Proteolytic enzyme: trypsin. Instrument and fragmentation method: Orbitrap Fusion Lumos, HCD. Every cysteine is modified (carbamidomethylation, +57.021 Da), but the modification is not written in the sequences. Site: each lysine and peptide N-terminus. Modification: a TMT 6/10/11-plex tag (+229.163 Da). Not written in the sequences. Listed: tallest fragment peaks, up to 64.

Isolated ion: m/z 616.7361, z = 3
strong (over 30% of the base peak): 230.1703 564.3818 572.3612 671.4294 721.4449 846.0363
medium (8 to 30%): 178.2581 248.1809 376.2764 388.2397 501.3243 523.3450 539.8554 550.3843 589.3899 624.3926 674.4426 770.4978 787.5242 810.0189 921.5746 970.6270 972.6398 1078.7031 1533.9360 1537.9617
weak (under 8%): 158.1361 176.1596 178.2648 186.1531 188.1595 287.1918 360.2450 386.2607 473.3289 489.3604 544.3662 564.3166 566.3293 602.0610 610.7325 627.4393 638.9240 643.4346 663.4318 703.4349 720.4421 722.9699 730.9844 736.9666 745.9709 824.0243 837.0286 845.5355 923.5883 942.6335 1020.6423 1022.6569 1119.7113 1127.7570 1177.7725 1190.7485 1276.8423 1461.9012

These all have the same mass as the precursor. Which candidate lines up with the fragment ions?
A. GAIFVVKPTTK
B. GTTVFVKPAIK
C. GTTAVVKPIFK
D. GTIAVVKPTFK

D (GTIAVVKPTFK).

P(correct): 99%
Peak identities: 230.1703 (tag ion) | 287.1918 (b1) | 360.2450 (a2) | 376.2764 (y1) | 388.2397 (b2) | 473.3289 (a3) | 501.3243 (b3) | 523.3450 (y2) | 539.8554 (y5²⁺) | 544.3662 (a4) | 564.3818 (b7²⁺) | 572.3612 (b4) | 589.3899 (y6²⁺) | 610.7325 (parent-H2O³⁺) | 624.3926 (y3) | 627.4393 (internal AVVK) | 638.9240 (y7²⁺) | 643.4346 (a5) | 663.4318 (b9²⁺) | 671.4294 (b5) | 674.4426 (y8²⁺) | 703.4349 (y4-H2O) | 721.4449 (y4) | 730.9844 (y9²⁺) | 736.9666 (b10²⁺) | 770.4978 (b6) | 1078.7031 (y5) | 1127.7570 (b7) | 1177.7725 (y6) | 1276.8423 (y7)